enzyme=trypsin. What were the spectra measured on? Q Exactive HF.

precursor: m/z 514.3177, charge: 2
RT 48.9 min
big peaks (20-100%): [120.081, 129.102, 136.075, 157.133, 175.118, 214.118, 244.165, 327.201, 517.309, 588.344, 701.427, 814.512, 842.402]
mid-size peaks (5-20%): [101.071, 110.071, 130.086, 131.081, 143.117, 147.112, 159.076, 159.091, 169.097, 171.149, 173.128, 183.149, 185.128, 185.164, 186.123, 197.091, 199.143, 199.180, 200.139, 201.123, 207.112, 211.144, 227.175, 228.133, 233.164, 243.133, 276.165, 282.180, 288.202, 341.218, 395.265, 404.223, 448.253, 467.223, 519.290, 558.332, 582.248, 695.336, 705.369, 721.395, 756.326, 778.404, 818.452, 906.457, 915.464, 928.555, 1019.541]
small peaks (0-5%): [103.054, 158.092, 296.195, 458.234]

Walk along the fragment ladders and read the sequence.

The 2+ precursor ion, m/z 514.3177, has neutral mass 1026.621 Da.

Reading the y ions from the C-terminus, with water plus a proton (19.018) as the start:
y1 175.118: +156.100 = R
y2 276.165: +101.047 = T
y3 404.223: +128.058 = Q
y4 517.309: +113.086 = L/I
y5 588.344: +71.035 = A
y6 701.427: +113.083 = L/I
y7 814.512: +113.085 = L/I
y8 928.555: +114.043 = N
From the final y ion to the whole peptide (MH+): 99.07 = V

Start at 1.007 (a proton) and follow the b series from the N-terminus:
b2 214.118: +213.111 = a gap, perhaps G + R, or N + V
b3 327.201: +113.083 = L/I

For the matched peptide, VNLLALQTR, the calculated mass is 1026.619 Da. These steps cannot tell L from I.

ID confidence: 99%
Assigned peaks: 588.344 is y5 | 214.118 is b2 | 701.427 is y6 | 814.512 is y7 | 327.201 is b3 | 517.309 is y4 | 175.118 is y1 | 928.555 is y8 | 197.091 is b2-NH3 | 404.223 is y3 | 101.071 is immonium Q | 186.123 is a2 | 276.165 is y2 | 341.218 is internal-NLL | 158.092 is y1-NH3